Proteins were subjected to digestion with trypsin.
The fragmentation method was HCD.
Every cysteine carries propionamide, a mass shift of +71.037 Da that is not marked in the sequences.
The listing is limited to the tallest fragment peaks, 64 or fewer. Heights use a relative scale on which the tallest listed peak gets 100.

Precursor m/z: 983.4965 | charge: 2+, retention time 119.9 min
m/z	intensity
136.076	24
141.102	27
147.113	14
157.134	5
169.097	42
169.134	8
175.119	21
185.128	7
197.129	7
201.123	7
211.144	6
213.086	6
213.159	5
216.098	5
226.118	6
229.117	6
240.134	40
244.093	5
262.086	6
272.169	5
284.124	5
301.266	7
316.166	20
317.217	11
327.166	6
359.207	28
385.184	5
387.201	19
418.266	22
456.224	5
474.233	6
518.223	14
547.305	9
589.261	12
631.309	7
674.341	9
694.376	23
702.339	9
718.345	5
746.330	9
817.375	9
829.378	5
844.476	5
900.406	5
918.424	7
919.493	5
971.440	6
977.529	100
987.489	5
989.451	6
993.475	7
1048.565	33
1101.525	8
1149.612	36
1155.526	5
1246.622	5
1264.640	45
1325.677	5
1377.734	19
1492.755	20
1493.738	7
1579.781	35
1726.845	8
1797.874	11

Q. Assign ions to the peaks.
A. y1+ (147.113), y3+ (317.217), y4+ (418.266), y5+ (547.305), y6+ (694.376), y9+ (977.529), y10+ (1048.565), y11+ (1149.612), y12+ (1264.640), y13+ (1377.734), y14+ (1492.755), y15+ (1579.781), y16+ (1726.845), y17+ (1797.874), b2+ (169.097), b3+ (240.134), b4+ (387.201), b5+ (474.233), b6+ (589.261), b7+ (702.339), b8+ (817.375), b9+ (918.424), b10+ (989.451), y12-H2O+ (1246.622), b5-H2O+ (456.224), b9-H2O+ (900.406), b10-H2O+ (971.440), b12-H2O+ (1155.526), a2+ (141.102), a4+ (359.207), int. DL-CO (201.123), int. DL (229.117), int. PAF (316.166), int. PAFSD (518.223), int. PAFSDL (631.309)

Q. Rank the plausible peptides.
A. APAFSDLDTAPSVFETGIK (99%)

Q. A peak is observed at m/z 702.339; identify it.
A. The ion at m/z 702.339 is b7+, corresponding to the first 7 residues (APAFSDL), charge 1+.

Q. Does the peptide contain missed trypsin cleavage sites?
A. No missed cleavages.

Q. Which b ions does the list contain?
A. b2, b3, b4, b5, b6, b7, b8, b9 and b10.

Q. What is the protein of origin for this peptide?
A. ATP synthase subunit beta, chloroplastic (atpB, R9ZU48, Phaeocystis globosa), residues 119 to 137.